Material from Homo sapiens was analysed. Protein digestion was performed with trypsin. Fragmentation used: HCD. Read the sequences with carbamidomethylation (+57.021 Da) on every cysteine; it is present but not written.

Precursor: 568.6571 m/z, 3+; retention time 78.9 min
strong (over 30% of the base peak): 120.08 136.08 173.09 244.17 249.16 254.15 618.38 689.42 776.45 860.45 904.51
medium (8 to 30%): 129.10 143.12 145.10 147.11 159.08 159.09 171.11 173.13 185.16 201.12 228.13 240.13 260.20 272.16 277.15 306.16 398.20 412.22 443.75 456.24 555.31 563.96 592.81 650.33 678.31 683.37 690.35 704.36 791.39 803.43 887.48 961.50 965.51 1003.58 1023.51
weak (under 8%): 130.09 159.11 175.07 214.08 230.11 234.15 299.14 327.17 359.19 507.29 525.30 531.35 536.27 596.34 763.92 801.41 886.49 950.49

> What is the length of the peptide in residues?
The peptide is 18 residues long.

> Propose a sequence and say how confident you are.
{"ATVISAASVQSASSAIIK": 0.99}

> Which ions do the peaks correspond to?
y8 = 776.45, b3-H2O = 254.15, y9 = 904.51, y6 = 618.38, y7 = 689.42, a3 = 244.17, b2 = 173.09, b8-H2O = 683.37, y9-NH3 = 887.48, y9-H2O++ = 443.75, b3 = 272.16, y1 = 147.11, y2 = 260.20, a2 = 145.10, y1-H2O = 129.10, int(TV) = 201.12, int(SA) = 159.08, int(TV-CO) = 173.13, y10 = 1003.58, int(VQ) = 228.13, y5 = 531.35, y1-NH3 = 130.09, int(SSAI) = 359.19, int(SAA) = 230.11, int(SS) = 175.07, b6-H2O = 525.30, b7-H2O = 596.34

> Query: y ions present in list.
y1, y2, y5, y6, y7, y8, y9 and y10.